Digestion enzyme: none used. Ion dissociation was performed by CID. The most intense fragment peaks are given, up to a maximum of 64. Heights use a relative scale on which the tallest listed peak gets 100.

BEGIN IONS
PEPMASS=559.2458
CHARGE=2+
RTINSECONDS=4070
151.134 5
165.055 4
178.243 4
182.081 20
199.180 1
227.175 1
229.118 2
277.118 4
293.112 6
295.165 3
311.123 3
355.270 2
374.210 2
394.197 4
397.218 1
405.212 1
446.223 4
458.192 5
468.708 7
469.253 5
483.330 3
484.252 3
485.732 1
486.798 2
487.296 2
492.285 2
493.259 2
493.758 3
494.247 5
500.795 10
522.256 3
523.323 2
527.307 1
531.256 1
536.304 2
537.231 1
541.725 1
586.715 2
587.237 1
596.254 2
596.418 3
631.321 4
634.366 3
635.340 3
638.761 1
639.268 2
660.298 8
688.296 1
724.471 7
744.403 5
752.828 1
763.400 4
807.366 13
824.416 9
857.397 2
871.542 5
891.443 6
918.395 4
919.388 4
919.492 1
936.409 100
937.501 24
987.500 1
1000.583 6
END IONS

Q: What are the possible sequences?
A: QPGTFEFEY (confidence 99%)

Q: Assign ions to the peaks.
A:
y1 +Y 182.081
y2 +E 311.123
y3 +F 458.192
y4 +E 587.237
b5 531.256
b6 +E 660.298
b7 +F 807.366
b8 +E 936.409
y2-H2O 293.112
b8-H2O 918.395
b8-NH3 919.388
internal-FE 277.118
Further peaks fit a co-eluting peptide: QPAIIDGELY [z=2] - y2 295.165, b5 523.323, y5 596.254, b8 824.416, b9 937.501